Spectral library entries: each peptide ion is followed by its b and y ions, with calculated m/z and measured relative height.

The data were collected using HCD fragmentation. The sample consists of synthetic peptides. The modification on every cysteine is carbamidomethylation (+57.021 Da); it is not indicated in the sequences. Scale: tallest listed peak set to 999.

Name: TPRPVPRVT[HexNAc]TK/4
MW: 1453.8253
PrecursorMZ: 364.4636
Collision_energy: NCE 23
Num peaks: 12
147.113 170 y1+
178.108 20 b3++
226.634 100 b4++
276.169 30 b5++
355.209 130 b3+
367.549 10 y8+++
402.746 20 b7++
419.582 90 y9+++
451.933 999 y10+++
452.262 729 b4+
452.759 160 y6++
551.330 20 b5+

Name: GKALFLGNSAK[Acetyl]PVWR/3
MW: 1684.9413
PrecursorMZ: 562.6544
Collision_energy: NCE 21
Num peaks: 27
186.124 40 b2+
279.163 190 y4++
361.198 30 y2+
364.216 100 y5++
370.245 30 b4+
399.735 30 y6++
443.251 40 y7++
444.751 50 b9++
480.269 40 b10++
500.272 60 y8++
517.313 60 b5+
528.783 40 y9++
557.319 999 y4+
565.322 190 b11++
585.325 40 y10++
630.397 80 b6+
658.859 40 y11++
687.419 30 b7+
715.401 30 y12++
727.425 250 y5+
798.462 80 y6+
801.462 40 b8+
885.494 40 y7+
888.494 30 b9+
959.531 80 b10+
999.537 20 y8+
1129.636 70 b11+

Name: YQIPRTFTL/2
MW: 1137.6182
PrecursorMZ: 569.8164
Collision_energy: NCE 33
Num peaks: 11
132.102 40 y1+
233.150 50 y2+
292.129 659 b2+
405.213 30 b3+
637.367 30 y5+
734.420 999 y6+
759.415 10 b6+
847.504 539 y7+
906.483 40 b7+
975.562 70 y8+
1007.531 30 b8+

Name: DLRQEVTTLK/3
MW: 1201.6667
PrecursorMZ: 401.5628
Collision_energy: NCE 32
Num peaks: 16
147.113 770 y1+
229.118 120 b2+
231.650 36 y4++
257.143 36 b4++
260.197 674 y2+
321.664 72 b5++
361.245 361 y3+
385.219 337 b3+
462.292 999 y4+
487.785 289 y8++
513.278 409 b4+
544.327 48 y9++
561.361 169 y5+
642.321 975 b5+
690.403 24 y6+
741.389 60 b6+

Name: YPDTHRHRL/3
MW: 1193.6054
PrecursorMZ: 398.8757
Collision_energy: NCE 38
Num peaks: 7
288.203 130 y2+
291.185 50 y4++
359.715 160 y5++
410.238 999 y6++
425.262 430 y3+
467.752 609 y7++
516.278 559 y8++

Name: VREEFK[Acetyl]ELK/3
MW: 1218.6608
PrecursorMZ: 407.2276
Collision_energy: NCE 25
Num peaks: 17
147.113 310 y1+
256.177 120 b2+
257.635 100 b4++
260.197 410 y2+
280.176 190 y4++
353.710 150 y5++
385.219 120 b3+
389.239 470 y3+
416.222 80 b6++
480.743 20 b7++
514.262 859 b4+
559.345 999 y4+
560.803 430 y8++
661.330 190 b5+
706.413 180 y5+
831.436 60 b6+
960.479 110 b7+